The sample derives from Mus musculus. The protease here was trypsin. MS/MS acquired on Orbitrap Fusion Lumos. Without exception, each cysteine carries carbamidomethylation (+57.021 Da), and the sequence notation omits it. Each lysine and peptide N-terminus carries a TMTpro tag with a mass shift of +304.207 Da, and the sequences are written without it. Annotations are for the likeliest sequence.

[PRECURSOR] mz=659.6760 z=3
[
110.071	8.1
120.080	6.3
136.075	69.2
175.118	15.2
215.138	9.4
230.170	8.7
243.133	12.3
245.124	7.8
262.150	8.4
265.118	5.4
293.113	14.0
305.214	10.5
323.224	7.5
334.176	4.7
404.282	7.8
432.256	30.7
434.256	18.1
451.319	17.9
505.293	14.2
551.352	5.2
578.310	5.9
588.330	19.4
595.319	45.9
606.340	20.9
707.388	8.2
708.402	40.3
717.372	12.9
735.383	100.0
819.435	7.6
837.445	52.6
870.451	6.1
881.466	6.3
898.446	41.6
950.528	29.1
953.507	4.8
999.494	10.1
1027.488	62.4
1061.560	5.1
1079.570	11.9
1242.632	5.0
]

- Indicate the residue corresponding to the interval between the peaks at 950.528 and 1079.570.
  Subtraction gives 129.042, which matches the residue mass of glutamate (E) (129.043).

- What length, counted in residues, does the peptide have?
  14 residues.

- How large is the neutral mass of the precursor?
  The calculation (m/z − 1.00728) × 3 returns 1976.006 Da.

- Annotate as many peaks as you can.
  y1 +R 175.118, y2 +S 262.150, y4 +GI 432.256, y5 +Y 595.319, y6 +L 708.402, y7 +E 837.445, y8 +I 950.528, y9 +E 1079.570, y10 +Y 1242.632, b1 +E 434.256, b2 +A 505.293, b3 +T 606.340, b4 +E 735.383, b5 +Y 898.446, b6 +E 1027.488, y2-NH3 245.124, y7-H2O 819.435, y9-H2O 1061.560, b3-H2O 588.330, b4-H2O 717.372, a4 707.388, a5 870.451, a6 999.494, internal EI-CO 215.138, internal EI 243.133, internal EY-CO 265.118, internal EY 293.113, internal LYG 334.176, imm(Y) 136.075, intact tag 305.214

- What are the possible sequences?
  EATEYEIELYGISR
Match probability: 99%

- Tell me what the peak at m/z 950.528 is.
  m/z 950.528 corresponds to y8, i.e. the last 8 residues (IELYGISR), charge 1+.